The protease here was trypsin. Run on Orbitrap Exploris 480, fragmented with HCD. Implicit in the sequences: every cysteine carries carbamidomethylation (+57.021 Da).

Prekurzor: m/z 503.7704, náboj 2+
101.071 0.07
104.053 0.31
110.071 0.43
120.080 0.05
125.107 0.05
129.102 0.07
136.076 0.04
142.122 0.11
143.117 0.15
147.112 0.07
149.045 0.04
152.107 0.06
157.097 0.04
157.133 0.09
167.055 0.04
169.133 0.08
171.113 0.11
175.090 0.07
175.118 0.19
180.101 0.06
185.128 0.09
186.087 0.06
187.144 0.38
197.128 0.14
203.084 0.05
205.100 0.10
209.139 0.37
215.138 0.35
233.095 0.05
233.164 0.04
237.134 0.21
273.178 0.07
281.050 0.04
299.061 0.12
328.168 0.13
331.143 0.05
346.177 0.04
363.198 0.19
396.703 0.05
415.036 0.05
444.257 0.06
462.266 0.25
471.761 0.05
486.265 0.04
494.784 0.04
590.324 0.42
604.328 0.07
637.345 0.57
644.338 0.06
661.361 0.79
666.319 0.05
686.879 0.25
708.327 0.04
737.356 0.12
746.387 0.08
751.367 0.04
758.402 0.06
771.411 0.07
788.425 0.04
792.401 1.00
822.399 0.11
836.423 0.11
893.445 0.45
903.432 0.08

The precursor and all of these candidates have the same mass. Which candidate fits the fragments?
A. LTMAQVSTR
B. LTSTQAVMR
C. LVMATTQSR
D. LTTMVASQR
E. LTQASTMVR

A
For the b and y ions, the match counts are 11 for A, 6 for B, 2 for C, 6 for D and 5 for E.

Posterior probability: 99%
Peak annotations: 101.071 -> imm(Q), 104.053 -> imm(M), 175.090 -> internal MA-CO, 175.118 -> y1, 187.144 -> a2, 197.128 -> b2-H2O, 203.084 -> internal MA, 205.100 -> internal TM-CO, 215.138 -> b2, 233.095 -> internal TM, 328.168 -> b3-H2O, 331.143 -> internal MAQ, 346.177 -> b3, 363.198 -> y3, 396.703 -> y7++, 444.257 -> y4-H2O, 462.266 -> y4, 590.324 -> y5, 644.338 -> b6, 661.361 -> y6, 792.401 -> y7, 893.445 -> y8